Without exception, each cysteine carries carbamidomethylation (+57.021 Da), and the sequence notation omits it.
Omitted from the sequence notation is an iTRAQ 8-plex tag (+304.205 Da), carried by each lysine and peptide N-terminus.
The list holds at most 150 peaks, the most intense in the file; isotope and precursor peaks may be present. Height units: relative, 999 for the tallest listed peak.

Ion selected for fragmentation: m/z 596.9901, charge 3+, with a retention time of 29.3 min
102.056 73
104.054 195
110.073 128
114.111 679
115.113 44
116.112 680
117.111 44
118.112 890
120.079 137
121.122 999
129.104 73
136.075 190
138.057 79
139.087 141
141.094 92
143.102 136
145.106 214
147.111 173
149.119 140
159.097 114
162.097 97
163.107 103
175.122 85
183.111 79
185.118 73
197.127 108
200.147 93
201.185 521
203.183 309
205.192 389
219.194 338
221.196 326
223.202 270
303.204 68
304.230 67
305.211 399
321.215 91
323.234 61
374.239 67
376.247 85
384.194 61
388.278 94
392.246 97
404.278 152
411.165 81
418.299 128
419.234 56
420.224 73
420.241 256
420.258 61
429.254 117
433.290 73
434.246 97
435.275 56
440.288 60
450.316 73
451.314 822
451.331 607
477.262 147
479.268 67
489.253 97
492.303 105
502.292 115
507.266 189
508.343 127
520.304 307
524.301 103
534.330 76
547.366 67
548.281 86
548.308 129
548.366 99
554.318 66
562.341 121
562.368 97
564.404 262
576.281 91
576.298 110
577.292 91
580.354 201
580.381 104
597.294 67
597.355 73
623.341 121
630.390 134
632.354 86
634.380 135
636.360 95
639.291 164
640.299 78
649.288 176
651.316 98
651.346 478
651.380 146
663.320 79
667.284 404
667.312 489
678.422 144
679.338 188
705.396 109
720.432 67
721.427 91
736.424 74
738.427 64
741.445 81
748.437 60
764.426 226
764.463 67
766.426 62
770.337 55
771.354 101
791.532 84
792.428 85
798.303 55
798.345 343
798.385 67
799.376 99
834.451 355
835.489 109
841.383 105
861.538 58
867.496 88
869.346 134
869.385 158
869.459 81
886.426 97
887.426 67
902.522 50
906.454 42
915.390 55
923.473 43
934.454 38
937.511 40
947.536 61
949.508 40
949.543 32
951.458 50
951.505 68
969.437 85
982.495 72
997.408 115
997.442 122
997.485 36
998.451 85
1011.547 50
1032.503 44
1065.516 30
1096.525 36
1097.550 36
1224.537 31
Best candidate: DSCMAQLNIK isolated at M+1
Estimated confidence: very likely, 90%
Not ruled out: SQMLAM[Oxidation]NIEK (long shot, 5%)
More than one peptide fits the precursor and some of the fragments.
Mods: only the fixed ones | Elemental formula: C61[13C]14H130N20[15N]2O23S2 | Calculated monoisotopic mass: 1786.9531 Da | Matched intensity: 25% | Bonds covered: 5 of 9 | Neutral mass: 1787.948 Da (M+1 peak)
Interpreted peaks, assuming the first:
- 564.404: y_2
- 791.532: y_4
- 420.241: b_1
- 798.345: b_4
- 869.385: b_5
- 997.442: b_6
- 649.288: b_3-H2O
- 392.246: a_1
- 841.383: a_5
- 104.054: imm M
- 305.211: intact tag
- 114.111: tag reporter
- 115.113: tag reporter
- 116.112: tag reporter
- 117.111: tag reporter
- 118.112: tag reporter
- 121.122: tag reporter
- 998.451: b_6 isotope

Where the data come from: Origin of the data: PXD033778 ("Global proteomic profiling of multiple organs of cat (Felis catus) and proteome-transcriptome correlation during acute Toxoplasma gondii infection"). Material from Felis catus was analysed. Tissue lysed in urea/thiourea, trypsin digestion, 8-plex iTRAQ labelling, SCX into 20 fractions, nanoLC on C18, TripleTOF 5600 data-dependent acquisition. Sample details: time: 7 days post-infection. The proteins were cleaved with trypsin. Data were collected on TripleTOF 5600.